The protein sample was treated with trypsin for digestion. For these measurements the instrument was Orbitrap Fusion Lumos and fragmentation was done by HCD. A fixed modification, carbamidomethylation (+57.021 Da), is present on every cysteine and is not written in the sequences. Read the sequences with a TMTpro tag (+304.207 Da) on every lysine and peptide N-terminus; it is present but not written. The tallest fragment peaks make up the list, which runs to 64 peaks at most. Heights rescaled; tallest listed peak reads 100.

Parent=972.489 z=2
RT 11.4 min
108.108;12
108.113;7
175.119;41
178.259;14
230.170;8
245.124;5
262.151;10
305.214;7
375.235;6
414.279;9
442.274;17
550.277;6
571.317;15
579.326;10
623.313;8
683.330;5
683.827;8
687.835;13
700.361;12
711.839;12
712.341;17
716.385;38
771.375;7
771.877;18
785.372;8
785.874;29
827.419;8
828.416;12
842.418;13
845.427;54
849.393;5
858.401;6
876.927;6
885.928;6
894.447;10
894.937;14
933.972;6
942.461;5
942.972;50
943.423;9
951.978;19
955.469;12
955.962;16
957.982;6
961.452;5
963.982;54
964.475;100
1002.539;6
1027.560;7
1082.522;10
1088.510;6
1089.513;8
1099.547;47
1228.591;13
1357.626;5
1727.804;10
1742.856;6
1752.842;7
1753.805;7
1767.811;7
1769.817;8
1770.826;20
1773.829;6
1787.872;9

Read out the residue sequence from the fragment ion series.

Precursor neutral mass is 1942.963 Da (m/z 972.489, charge state 2+).

y series, C-terminal residue first, counted from water plus a proton (19.018):
y1 175.119: +156.101 = R
y2 262.151: +87.032 = S
y3 375.235: +113.084 = L/I
y5 579.326: +204.091 = a gap that could be F + G
y6 716.385: +137.059 = H
y7 845.427: +129.042 = E
y9 1088.510: +243.083 = a gap that could be D + Q, or E + N, or G + W
Remainder from the last y ion to MH+: 855.46 = a gap, not read here

b-ion series, N-terminus onward, starting at 1.007 (a proton):
b1 442.274: +441.267 = H with the terminal +304.21
b2 571.317: +129.043 = E
b3 700.361: +129.044 = E
b? 1099.547: +399.186 = a gap, not read here
b? 1228.591: +129.044 = E

Between the cleavages of b 700.361 and y 1088.510, by the precursor mass: 156.11 = R

Partial sequence: HEER[243.083 Da]EH[204.091 Da]LSR. L = Leu or Ile.

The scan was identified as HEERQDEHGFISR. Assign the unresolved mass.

243.083 = QD (calculated 243.086)
204.091 = GF (calculated 204.090)
Peptide mass: 1942.957 Da (calculated).

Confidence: 0.99
Assignments:
- y1, 175.119
- y2-NH3, 245.124
- y2, 262.151
- tag ion, 305.214
- y3, 375.235
- a1, 414.279
- b1, 442.274
- b6^2, 550.277
- b2, 571.317
- y5, 579.326
- b8^2, 683.330
- b8^2 M+1, 683.827
- b3, 700.361
- b9^2, 711.839
- b9^2 M+1, 712.341
- y6, 716.385
- b10^2, 785.372
- y7-H2O, 827.419
- y7, 845.427
- y8-NH3, 943.423
- p-NH3^2, 963.982
- b6-NH3, 1082.522
- y9, 1088.510
- b6, 1099.547
- b7, 1228.591
- b12-NH3, 1752.842